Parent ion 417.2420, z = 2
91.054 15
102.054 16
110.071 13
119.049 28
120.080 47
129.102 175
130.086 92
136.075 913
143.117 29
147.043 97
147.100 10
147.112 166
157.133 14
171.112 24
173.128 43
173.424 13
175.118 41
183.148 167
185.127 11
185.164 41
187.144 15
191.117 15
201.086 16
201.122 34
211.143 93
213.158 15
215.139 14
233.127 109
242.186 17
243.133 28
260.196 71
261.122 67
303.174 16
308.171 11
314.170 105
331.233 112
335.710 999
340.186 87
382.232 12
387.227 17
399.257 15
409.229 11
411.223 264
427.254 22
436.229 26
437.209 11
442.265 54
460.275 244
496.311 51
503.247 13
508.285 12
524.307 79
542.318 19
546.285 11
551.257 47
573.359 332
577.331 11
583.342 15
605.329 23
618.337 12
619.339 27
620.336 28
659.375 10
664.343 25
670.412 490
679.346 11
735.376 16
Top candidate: YPIEALK
Confidence: confident, 99%
Modifications: none
Formula: C40H64N8O11
Calculated mass: 832.4695 Da
Mass error: -0.0 ppm
Intensity explained: 84%
Bond coverage: 6 of 6
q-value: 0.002
Taxon: Enterocloster citroniae
Order not fixed by the main ion series: none
Marked peaks: 335.71 -> y6^2+, 136.08 -> imm. Y, 670.41 -> y6, 573.36 -> y5, 411.22 -> internal-PIEA, 460.28 -> y4, 129.10 -> y1-H2O, 183.15 -> internal-PI-CO, 147.11 -> y1, 331.23 -> y3, 233.13 -> a2, 314.17 -> internal-IEA, 211.14 -> internal-PI, 130.09 -> y1-NH3, 340.19 -> internal-PIE, 524.31 -> internal-PIEAL, 260.20 -> y2, 261.12 -> b2, 442.27 -> y4-H2O, 243.13 -> internal-IE, 427.25 -> internal-IEAL, 242.19 -> y2-H2O, 201.09 -> internal-EA, 102.05 -> imm. E, 215.14 -> internal-IE-CO, 157.13 -> internal-AL-CO, 503.25 -> b4, 185.13 -> internal-AL

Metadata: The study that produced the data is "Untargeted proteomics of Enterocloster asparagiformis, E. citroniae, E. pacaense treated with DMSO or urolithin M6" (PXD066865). Sample conditions: material: cell lysate; treatment: vehicle (DMSO); time: 4 h. The peptides result from digestion with trypsin. The mass spectrometer used for acquisition was Orbitrap Fusion.